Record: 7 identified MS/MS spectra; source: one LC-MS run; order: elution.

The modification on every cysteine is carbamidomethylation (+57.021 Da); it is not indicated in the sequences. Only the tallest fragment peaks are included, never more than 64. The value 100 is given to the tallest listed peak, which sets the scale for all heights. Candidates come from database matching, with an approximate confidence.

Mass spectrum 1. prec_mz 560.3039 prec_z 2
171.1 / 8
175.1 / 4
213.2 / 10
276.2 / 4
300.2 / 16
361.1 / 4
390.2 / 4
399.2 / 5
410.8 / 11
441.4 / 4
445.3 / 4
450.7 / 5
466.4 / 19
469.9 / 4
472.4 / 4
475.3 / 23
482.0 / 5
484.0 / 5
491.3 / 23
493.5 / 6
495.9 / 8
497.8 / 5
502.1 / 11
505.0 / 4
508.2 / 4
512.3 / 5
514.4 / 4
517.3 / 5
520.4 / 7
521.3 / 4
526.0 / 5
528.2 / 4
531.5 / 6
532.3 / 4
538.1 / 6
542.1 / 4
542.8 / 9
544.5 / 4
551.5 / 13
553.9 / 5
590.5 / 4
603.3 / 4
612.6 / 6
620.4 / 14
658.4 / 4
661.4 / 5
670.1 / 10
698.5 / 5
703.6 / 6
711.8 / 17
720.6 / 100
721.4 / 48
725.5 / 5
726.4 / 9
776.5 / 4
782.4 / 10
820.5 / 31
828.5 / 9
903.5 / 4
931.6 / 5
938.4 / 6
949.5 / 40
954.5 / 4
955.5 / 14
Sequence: GIEVTESKTR
Est. probability: 0.99
Intensity explained: 41%
Bond coverage: 7 of 9
Explained peaks:
171.1 / 8 b2
175.1 / 4 y1
213.2 / 10 ?
276.2 / 4 y2
300.2 / 16 b3
361.1 / 4 ?
390.2 / 4 ?
399.2 / 5 b4
410.8 / 11 y7 2+
441.4 / 4 ?
445.3 / 4 ?
450.7 / 5 ?
466.4 / 19 y8-H2O 2+
469.9 / 4 ?
472.4 / 4 ?
475.3 / 23 y8 2+
482.0 / 5 ?
484.0 / 5 ?
491.3 / 23 y4
493.5 / 6 ?
495.9 / 8 ?
497.8 / 5 ?
502.1 / 11 ?
505.0 / 4 ?
508.2 / 4 ?
512.3 / 5 ?
514.4 / 4 ?
517.3 / 5 ?
520.4 / 7 ?
521.3 / 4 ?
526.0 / 5 ?
528.2 / 4 ?
531.5 / 6 ?
532.3 / 4 ?
538.1 / 6 ?
542.1 / 4 ?
542.8 / 9 ?
544.5 / 4 ?
551.5 / 13 p-H2O 2+
553.9 / 5 ?
590.5 / 4 ?
603.3 / 4 y5-NH3
612.6 / 6 ?
620.4 / 14 y5
658.4 / 4 ?
661.4 / 5 ?
670.1 / 10 ?
698.5 / 5 ?
703.6 / 6 ?
711.8 / 17 ?
720.6 / 100 ?
721.4 / 48 y6
725.5 / 5 ?
726.4 / 9 ?
776.5 / 4 ?
782.4 / 10 ?
820.5 / 31 y7
828.5 / 9 ?
903.5 / 4 ?
931.6 / 5 y8-H2O
938.4 / 6 ?
949.5 / 40 y8
954.5 / 4 ?
955.5 / 14 ?

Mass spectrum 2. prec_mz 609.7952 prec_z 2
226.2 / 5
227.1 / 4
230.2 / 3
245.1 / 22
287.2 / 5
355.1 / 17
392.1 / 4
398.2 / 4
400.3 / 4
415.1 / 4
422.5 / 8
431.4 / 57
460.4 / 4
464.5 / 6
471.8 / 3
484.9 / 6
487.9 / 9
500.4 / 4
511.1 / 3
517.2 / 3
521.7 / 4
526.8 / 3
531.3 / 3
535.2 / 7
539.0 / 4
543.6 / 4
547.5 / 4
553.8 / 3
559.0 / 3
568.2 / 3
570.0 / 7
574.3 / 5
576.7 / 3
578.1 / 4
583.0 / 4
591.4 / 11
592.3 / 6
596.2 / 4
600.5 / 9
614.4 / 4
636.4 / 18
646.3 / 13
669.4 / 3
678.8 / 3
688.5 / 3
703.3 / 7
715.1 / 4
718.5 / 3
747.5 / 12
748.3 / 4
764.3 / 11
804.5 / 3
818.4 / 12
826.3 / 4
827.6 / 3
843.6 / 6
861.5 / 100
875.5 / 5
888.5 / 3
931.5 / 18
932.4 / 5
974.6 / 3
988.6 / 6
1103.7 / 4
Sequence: EDIPQTASETK
Est. probability: 0.99
Intensity explained: 49%
Bond coverage: 5 of 10
Explained peaks:
226.2 / 5 ?
227.1 / 4 ?
230.2 / 3 y2-H2O
245.1 / 22 b2
287.2 / 5 ?
355.1 / 17 ?
392.1 / 4 ?
398.2 / 4 ?
400.3 / 4 ?
415.1 / 4 ?
422.5 / 8 ?
431.4 / 57 y8 2+
460.4 / 4 ?
464.5 / 6 ?
471.8 / 3 ?
484.9 / 6 ?
487.9 / 9 y9 2+
500.4 / 4 ?
511.1 / 3 ?
517.2 / 3 y5-H2O
521.7 / 4 ?
526.8 / 3 ?
531.3 / 3 ?
535.2 / 7 y5
539.0 / 4 ?
543.6 / 4 ?
547.5 / 4 ?
553.8 / 3 ?
559.0 / 3 ?
568.2 / 3 ?
570.0 / 7 ?
574.3 / 5 ?
576.7 / 3 ?
578.1 / 4 ?
583.0 / 4 ?
591.4 / 11 ?
592.3 / 6 ?
596.2 / 4 ?
600.5 / 9 p-H2O 2+
614.4 / 4 ?
636.4 / 18 y6
646.3 / 13 ?
669.4 / 3 ?
678.8 / 3 ?
688.5 / 3 ?
703.3 / 7 ?
715.1 / 4 ?
718.5 / 3 ?
747.5 / 12 y7-NH3
748.3 / 4 y7-NH3 13C
764.3 / 11 y7
804.5 / 3 ?
818.4 / 12 ?
826.3 / 4 ?
827.6 / 3 ?
843.6 / 6 ?
861.5 / 100 y8
875.5 / 5 ?
888.5 / 3 ?
931.5 / 18 ?
932.4 / 5 ?
974.6 / 3 y9
988.6 / 6 ?
1103.7 / 4 ?

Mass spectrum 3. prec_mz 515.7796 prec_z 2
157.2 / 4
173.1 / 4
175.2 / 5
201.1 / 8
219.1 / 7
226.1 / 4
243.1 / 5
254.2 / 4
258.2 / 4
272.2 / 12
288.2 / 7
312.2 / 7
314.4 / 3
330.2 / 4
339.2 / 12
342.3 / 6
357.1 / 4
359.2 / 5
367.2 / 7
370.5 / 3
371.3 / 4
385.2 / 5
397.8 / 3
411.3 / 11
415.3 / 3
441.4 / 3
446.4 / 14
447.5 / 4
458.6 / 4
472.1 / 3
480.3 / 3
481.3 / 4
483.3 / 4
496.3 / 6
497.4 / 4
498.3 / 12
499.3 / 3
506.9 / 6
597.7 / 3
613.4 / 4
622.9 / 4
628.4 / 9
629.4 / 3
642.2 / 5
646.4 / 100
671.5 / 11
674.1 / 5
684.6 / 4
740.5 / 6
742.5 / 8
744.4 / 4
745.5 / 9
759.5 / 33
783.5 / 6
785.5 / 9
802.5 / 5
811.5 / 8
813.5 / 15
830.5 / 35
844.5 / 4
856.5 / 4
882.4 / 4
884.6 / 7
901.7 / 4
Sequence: EAAIEASAIR
Est. probability: 0.99
Intensity explained: 58%
Bond coverage: 7 of 9
Explained peaks:
157.2 / 4 y1-H2O
173.1 / 4 a2
175.2 / 5 y1
201.1 / 8 b2
219.1 / 7 ?
226.1 / 4 ?
243.1 / 5 ?
254.2 / 4 b3-H2O
258.2 / 4 ?
272.2 / 12 b3
288.2 / 7 y2
312.2 / 7 ?
314.4 / 3 ?
330.2 / 4 ?
339.2 / 12 ?
342.3 / 6 y3-NH3
357.1 / 4 a4
359.2 / 5 y3
367.2 / 7 b4-H2O
370.5 / 3 ?
371.3 / 4 ?
385.2 / 5 b4
397.8 / 3 ?
411.3 / 11 ?
415.3 / 3 ?
441.4 / 3 ?
446.4 / 14 y4
447.5 / 4 y4 13C
458.6 / 4 ?
472.1 / 3 ?
480.3 / 3 ?
481.3 / 4 ?
483.3 / 4 ?
496.3 / 6 b5-H2O
497.4 / 4 ?
498.3 / 12 ?
499.3 / 3 ?
506.9 / 6 ?
597.7 / 3 ?
613.4 / 4 ?
622.9 / 4 ?
628.4 / 9 y6-H2O
629.4 / 3 ?
642.2 / 5 ?
646.4 / 100 y6
671.5 / 11 ?
674.1 / 5 ?
684.6 / 4 ?
740.5 / 6 ?
742.5 / 8 y7-NH3
744.4 / 4 ?
745.5 / 9 ?
759.5 / 33 y7
783.5 / 6 ?
785.5 / 9 ?
802.5 / 5 ?
811.5 / 8 ?
813.5 / 15 y8-NH3
830.5 / 35 y8
844.5 / 4 ?
856.5 / 4 b9
882.4 / 4 ?
884.6 / 7 ?
901.7 / 4 ?

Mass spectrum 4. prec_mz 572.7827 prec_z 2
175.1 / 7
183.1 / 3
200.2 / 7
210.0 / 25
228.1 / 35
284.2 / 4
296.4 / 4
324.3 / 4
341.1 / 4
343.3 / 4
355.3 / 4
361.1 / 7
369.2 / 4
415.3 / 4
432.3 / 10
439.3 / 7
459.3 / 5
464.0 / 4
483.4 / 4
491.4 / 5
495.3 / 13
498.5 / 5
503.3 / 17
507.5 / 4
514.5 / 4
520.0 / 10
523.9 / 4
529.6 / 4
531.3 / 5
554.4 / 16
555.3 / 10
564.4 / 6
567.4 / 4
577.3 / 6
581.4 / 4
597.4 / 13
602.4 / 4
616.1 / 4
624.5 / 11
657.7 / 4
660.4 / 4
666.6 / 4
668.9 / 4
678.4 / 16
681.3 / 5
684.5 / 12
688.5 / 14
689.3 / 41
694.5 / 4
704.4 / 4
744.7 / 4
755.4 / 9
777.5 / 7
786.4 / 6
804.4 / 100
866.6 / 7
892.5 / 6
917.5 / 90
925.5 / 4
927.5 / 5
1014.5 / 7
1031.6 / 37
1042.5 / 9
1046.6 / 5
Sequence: INIDDAAAADR
Est. probability: 0.99
Intensity explained: 63%
Bond coverage: 8 of 10
Explained peaks:
175.1 / 7 y1
183.1 / 3 ?
200.2 / 7 a2
210.0 / 25 b2-H2O
228.1 / 35 b2
284.2 / 4 ?
296.4 / 4 ?
324.3 / 4 b3-NH3
341.1 / 4 ?
343.3 / 4 y3-H2O
355.3 / 4 ?
361.1 / 7 y3
369.2 / 4 ?
415.3 / 4 y4-NH3
432.3 / 10 y4
439.3 / 7 b4-NH3
459.3 / 5 y9 2+
464.0 / 4 ?
483.4 / 4 ?
491.4 / 5 ?
495.3 / 13 ?
498.5 / 5 ?
503.3 / 17 y5
507.5 / 4 ?
514.5 / 4 ?
520.0 / 10 ?
523.9 / 4 ?
529.6 / 4 ?
531.3 / 5 ?
554.4 / 16 b5-NH3
555.3 / 10 ?
564.4 / 6 ?
567.4 / 4 ?
577.3 / 6 ?
581.4 / 4 ?
597.4 / 13 ?
602.4 / 4 ?
616.1 / 4 ?
624.5 / 11 b6-H2O
657.7 / 4 ?
660.4 / 4 ?
666.6 / 4 ?
668.9 / 4 ?
678.4 / 16 ?
681.3 / 5 ?
684.5 / 12 ?
688.5 / 14 ?
689.3 / 41 y7
694.5 / 4 ?
704.4 / 4 ?
744.7 / 4 ?
755.4 / 9 ?
777.5 / 7 ?
786.4 / 6 y8-H2O
804.4 / 100 y8
866.6 / 7 ?
892.5 / 6 ?
917.5 / 90 y9
925.5 / 4 ?
927.5 / 5 ?
1014.5 / 7 y10-NH3
1031.6 / 37 y10
1042.5 / 9 ?
1046.6 / 5 ?

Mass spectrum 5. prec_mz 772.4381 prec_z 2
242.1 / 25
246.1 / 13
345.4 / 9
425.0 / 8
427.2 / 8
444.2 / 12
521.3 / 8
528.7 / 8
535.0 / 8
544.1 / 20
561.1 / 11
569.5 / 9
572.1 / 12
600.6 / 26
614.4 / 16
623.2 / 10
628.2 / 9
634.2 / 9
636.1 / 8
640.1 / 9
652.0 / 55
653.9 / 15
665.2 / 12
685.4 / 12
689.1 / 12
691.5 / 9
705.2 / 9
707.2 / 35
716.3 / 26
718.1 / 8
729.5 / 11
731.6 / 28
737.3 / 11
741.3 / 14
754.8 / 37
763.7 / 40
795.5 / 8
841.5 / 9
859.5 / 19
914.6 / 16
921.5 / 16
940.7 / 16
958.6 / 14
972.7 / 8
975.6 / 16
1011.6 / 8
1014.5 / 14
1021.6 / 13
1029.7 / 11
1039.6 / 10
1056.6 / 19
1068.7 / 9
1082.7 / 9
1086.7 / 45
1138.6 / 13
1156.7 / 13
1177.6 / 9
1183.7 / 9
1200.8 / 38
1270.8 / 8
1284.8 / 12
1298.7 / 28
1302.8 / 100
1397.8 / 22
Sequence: LQTDGGLKTGLDVVK
Est. probability: 0.99
Intensity explained: 54%
Bond coverage: 10 of 14
Explained peaks:
242.1 / 25 b2
246.1 / 13 y2
345.4 / 9 y3
425.0 / 8 ?
427.2 / 8 ?
444.2 / 12 ?
521.3 / 8 ?
528.7 / 8 ?
535.0 / 8 y11-H2O 2+
544.1 / 20 y11 2+
561.1 / 11 ?
569.5 / 9 ?
572.1 / 12 ?
600.6 / 26 b12 2+
614.4 / 16 ?
623.2 / 10 ?
628.2 / 9 ?
634.2 / 9 ?
636.1 / 8 ?
640.1 / 9 ?
652.0 / 55 y13 2+
653.9 / 15 ?
665.2 / 12 ?
685.4 / 12 b7
689.1 / 12 ?
691.5 / 9 ?
705.2 / 9 ?
707.2 / 35 y14-H2O 2+
716.3 / 26 ?
718.1 / 8 ?
729.5 / 11 ?
731.6 / 28 y7
737.3 / 11 ?
741.3 / 14 ?
754.8 / 37 ?
763.7 / 40 p-H2O 2+
795.5 / 8 b8-H2O
841.5 / 9 ?
859.5 / 19 y8
914.6 / 16 b9
921.5 / 16 ?
940.7 / 16 ?
958.6 / 14 ?
972.7 / 8 y9
975.6 / 16 ?
1011.6 / 8 ?
1014.5 / 14 ?
1021.6 / 13 ?
1029.7 / 11 y10
1039.6 / 10 ?
1056.6 / 19 a11
1068.7 / 9 y11-H2O
1082.7 / 9 ?
1086.7 / 45 y11
1138.6 / 13 ?
1156.7 / 13 ?
1177.6 / 9 ?
1183.7 / 9 y12-H2O
1200.8 / 38 ?
1270.8 / 8 a13
1284.8 / 12 y13-H2O
1298.7 / 28 b13
1302.8 / 100 y13
1397.8 / 22 b14

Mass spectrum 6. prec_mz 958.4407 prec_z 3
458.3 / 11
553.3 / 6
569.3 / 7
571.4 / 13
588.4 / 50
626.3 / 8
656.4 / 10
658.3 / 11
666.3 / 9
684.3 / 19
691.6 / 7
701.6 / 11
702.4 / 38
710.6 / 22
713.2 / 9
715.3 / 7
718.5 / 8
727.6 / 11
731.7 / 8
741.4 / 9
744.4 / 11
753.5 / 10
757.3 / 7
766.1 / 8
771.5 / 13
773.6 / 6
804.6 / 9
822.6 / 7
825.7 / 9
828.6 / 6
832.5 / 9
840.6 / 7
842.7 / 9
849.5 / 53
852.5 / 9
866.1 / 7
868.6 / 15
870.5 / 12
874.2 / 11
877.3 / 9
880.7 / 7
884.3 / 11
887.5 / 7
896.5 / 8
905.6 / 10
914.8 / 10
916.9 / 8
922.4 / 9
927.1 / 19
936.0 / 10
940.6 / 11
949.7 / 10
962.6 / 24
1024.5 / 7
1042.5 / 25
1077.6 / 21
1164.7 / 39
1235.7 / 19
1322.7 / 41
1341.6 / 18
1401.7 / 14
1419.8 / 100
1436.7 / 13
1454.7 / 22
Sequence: ADETGPIGEGDPSDIPSASDLFNPGTSAR
Est. probability: 0.99
Intensity explained: 63%
Bond coverage: 14 of 28
Explained peaks:
458.3 / 11 ?
553.3 / 6 b6-H2O
569.3 / 7 ?
571.4 / 13 b6 or y6-NH3
588.4 / 50 y6
626.3 / 8 ?
656.4 / 10 a7
658.3 / 11 ?
666.3 / 9 b7-H2O
684.3 / 19 b7
691.6 / 7 ?
701.6 / 11 y14-H2O 2+
702.4 / 38 y7
710.6 / 22 y14 2+
713.2 / 9 ?
715.3 / 7 ?
718.5 / 8 ?
727.6 / 11 ?
731.7 / 8 ?
741.4 / 9 b8
744.4 / 11 ?
753.5 / 10 ?
757.3 / 7 ?
766.1 / 8 ?
771.5 / 13 ?
773.6 / 6 ?
804.6 / 9 ?
822.6 / 7 ?
825.7 / 9 ?
828.6 / 6 ?
832.5 / 9 ?
840.6 / 7 ?
842.7 / 9 ?
849.5 / 53 y8
852.5 / 9 b9-H2O
866.1 / 7 ?
868.6 / 15 ?
870.5 / 12 b9
874.2 / 11 ?
877.3 / 9 ?
880.7 / 7 ?
884.3 / 11 ?
887.5 / 7 ?
896.5 / 8 ?
905.6 / 10 ?
914.8 / 10 ?
916.9 / 8 ?
922.4 / 9 ?
927.1 / 19 ?
936.0 / 10 ?
940.6 / 11 ?
949.7 / 10 ?
962.6 / 24 y9
1024.5 / 7 b11-H2O
1042.5 / 25 b11
1077.6 / 21 y10
1164.7 / 39 y11
1235.7 / 19 y12
1322.7 / 41 y13
1341.6 / 18 b14
1401.7 / 14 y28 2+ or y14-H2O
1419.8 / 100 y14
1436.7 / 13 b15-H2O
1454.7 / 22 b15

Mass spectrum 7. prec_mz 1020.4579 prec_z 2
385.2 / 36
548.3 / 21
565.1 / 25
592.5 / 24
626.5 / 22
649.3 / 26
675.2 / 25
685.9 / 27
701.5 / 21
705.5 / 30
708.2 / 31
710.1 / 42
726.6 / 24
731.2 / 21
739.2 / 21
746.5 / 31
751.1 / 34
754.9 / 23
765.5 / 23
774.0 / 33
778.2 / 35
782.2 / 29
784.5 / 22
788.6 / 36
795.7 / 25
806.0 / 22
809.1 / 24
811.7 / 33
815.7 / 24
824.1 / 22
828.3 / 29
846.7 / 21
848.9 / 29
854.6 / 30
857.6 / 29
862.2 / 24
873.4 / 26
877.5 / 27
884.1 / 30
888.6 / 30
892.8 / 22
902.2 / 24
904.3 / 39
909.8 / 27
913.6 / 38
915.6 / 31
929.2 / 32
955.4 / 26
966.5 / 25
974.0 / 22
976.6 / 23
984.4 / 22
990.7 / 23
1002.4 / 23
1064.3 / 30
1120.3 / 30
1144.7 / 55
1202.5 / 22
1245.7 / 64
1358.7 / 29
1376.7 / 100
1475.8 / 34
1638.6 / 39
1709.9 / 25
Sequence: QAMAYVMTGDDFTESVFK
Est. probability: 0.90
Intensity explained: 27%
Bond coverage: 7 of 17
Explained peaks:
385.2 / 36 b4-NH3
548.3 / 21 b5-NH3
565.1 / 25 b5
592.5 / 24 ?
626.5 / 22 ?
649.3 / 26 ?
675.2 / 25 ?
685.9 / 27 ?
701.5 / 21 ?
705.5 / 30 ?
708.2 / 31 ?
710.1 / 42 ?
726.6 / 24 ?
731.2 / 21 ?
739.2 / 21 ?
746.5 / 31 ?
751.1 / 34 ?
754.9 / 23 ?
765.5 / 23 ?
774.0 / 33 ?
778.2 / 35 ?
782.2 / 29 ?
784.5 / 22 ?
788.6 / 36 ?
795.7 / 25 b7
806.0 / 22 ?
809.1 / 24 ?
811.7 / 33 ?
815.7 / 24 ?
824.1 / 22 ?
828.3 / 29 ?
846.7 / 21 y15-H2O 2+
848.9 / 29 ?
854.6 / 30 ?
857.6 / 29 y7
862.2 / 24 ?
873.4 / 26 ?
877.5 / 27 ?
884.1 / 30 ?
888.6 / 30 ?
892.8 / 22 ?
902.2 / 24 ?
904.3 / 39 ?
909.8 / 27 ?
913.6 / 38 ?
915.6 / 31 ?
929.2 / 32 ?
955.4 / 26 ?
966.5 / 25 ?
974.0 / 22 ?
976.6 / 23 ?
984.4 / 22 ?
990.7 / 23 ?
1002.4 / 23 ?
1064.3 / 30 ?
1120.3 / 30 ?
1144.7 / 55 y10
1202.5 / 22 ?
1245.7 / 64 y11
1358.7 / 29 y12-H2O
1376.7 / 100 y12
1475.8 / 34 y13
1638.6 / 39 y14
1709.9 / 25 y15

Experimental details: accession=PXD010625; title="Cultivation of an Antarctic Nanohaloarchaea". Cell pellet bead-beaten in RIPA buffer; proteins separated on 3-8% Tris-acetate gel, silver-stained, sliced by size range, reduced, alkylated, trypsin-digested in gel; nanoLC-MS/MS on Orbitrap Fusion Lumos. The sample: run type: fraction series; organism: Candidatus Nanohaloarchaeum antarcticus with Halorubrum lacusprofundi (enrichment co-culture); material: cells (whole cell protein extract); extract: SDS-PAGE gel slice, in-gel trypsin digest; fraction: gel slice 175-315 kDa. Protease: trypsin. Instrument: Orbitrap Fusion Lumos. Expect fragment mass errors of up to 0.5 m/z.